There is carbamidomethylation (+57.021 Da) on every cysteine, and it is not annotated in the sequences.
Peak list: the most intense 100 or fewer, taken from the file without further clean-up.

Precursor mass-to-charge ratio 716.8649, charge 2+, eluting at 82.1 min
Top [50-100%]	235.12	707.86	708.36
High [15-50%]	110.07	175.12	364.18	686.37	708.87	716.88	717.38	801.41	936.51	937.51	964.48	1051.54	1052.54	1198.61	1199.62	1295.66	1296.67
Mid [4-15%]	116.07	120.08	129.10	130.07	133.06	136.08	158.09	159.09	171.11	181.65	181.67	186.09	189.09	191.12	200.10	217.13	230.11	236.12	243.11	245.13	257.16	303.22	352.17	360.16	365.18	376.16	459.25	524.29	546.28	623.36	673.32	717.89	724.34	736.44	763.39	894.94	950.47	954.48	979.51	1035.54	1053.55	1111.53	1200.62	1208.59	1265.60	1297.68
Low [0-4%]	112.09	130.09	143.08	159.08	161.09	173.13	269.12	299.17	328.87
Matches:
1. HPFDAELVSYVR 0.99
Elemental formula: C66H97N17O19; Theoretical neutral mass: 1431.7147 Da; Precursor error: +0.4 ppm; Share of listed intensity explained: 67%; Cleavages seen: 8 of 11; Taxon: Mycobacterium tuberculosis
Fragment assignments:
110.07 → immonium H
112.09 → immonium R-NH3
120.08 → immonium F
136.08 → immonium Y
158.09 → y1-NH3+
175.12 → y1+
217.13 → PF-CO internal
235.12 → b2+
236.12 → b2+ 13C
245.13 → PF internal
257.16 → y2-NH3+
360.16 → PFD internal
364.18 → b3-H2O+
365.18 → b3-H2O+ 13C
524.29 → y4+
623.36 → y5+
673.32 → PFDAEL internal
707.86 → precursor-H2O++
708.36 → precursor-H2O++ 13C
708.87 → precursor-H2O++ 13C2
736.44 → y6+
936.51 → y8+
937.51 → y8+ 13C
1051.54 → y9+
1052.54 → y9+ 13C
1053.55 → y9+ 13C2
1198.61 → y10+
1199.62 → y10+ 13C
1200.62 → y10+ 13C2
1295.66 → y11+
1296.67 → y11+ 13C

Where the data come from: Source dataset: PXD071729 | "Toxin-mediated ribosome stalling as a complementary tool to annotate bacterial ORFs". The sample derives from Mycobacterium tuberculosis H37Rv. Protein digestion was performed with trypsin. Measured on Orbitrap Eclipse.